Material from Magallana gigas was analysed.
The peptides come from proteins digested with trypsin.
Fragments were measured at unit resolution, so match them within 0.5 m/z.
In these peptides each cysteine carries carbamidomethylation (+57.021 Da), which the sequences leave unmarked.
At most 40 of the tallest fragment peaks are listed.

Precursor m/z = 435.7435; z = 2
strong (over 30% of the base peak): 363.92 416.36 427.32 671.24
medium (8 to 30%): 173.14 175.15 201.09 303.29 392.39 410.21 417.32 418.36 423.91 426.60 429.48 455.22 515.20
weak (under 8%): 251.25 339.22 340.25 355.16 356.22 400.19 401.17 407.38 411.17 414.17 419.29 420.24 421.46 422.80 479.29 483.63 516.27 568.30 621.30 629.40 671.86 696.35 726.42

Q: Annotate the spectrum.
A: 175.15 = y1 +R, 303.29 = y2 +Q, 416.36 = y3 +L, 515.20 = y4 +V, 629.40 = y5 +N, 726.42 = y6 +P, 363.92 = y6++, 392.39 = y7++ +G, 356.22 = b4, 455.22 = b5 +V, 568.30 = b6 +L, 696.35 = b7 +Q, 339.22 = b4-NH3, 426.60 = precursor-H2O++, 417.32 = y3 isotope, 516.27 = y4 isotope

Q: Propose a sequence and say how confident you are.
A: SGPNVLQR (prob. 0.99)